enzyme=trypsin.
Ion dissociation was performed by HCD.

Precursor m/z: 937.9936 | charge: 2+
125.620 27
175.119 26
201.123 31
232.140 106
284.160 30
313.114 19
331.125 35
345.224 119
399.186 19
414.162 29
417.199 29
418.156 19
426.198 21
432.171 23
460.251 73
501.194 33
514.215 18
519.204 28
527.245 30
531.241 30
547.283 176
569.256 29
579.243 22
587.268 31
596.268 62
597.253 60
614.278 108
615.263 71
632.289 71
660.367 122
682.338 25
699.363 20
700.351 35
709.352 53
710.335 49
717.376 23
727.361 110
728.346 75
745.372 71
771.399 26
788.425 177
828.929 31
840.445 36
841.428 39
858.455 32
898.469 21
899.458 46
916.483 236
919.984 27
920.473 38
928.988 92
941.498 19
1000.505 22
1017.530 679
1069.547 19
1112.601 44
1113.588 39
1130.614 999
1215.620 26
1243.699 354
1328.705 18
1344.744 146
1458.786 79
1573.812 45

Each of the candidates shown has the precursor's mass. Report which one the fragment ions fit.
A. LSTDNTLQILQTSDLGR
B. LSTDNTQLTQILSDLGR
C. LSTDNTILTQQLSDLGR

C, which is LSTDNTILTQQLSDLGR. Matched b and y ions: 16 for A, 16 for B and 22 for C.

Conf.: near certain
Fragment annotation:
mz,ion
175.12,y1
201.12,b2
232.14,y2
284.16,b3-H2O
313.11,int TDN-H2O
331.13,int TDN
345.22,y3
399.19,b4-H2O
417.20,b4
418.16,int STDN
432.17,int TDNT
460.25,y4
514.22,b5-NH3
531.24,b5
547.28,y5
614.28,b6-H2O
615.26,b6-NH3
632.29,b6
660.37,y6
717.38,a7
727.36,b7-H2O
728.35,b7-NH3
745.37,b7
771.40,y7-NH3
788.43,y7
828.93,y15-H2O 2+
840.45,b8-H2O
841.43,b8-NH3
858.46,b8
898.47,y8-H2O
899.46,y8-NH3
916.48,y8
928.99,precursor-H2O 2+
941.50,b9-H2O
1000.51,y9-NH3
1017.53,y9
1069.55,b10-H2O
1112.60,y10-H2O
1113.59,y10-NH3
1130.61,y10
1215.62,b11
1243.70,y11
1328.71,b12
1344.74,y12
1458.79,y13
1573.81,y14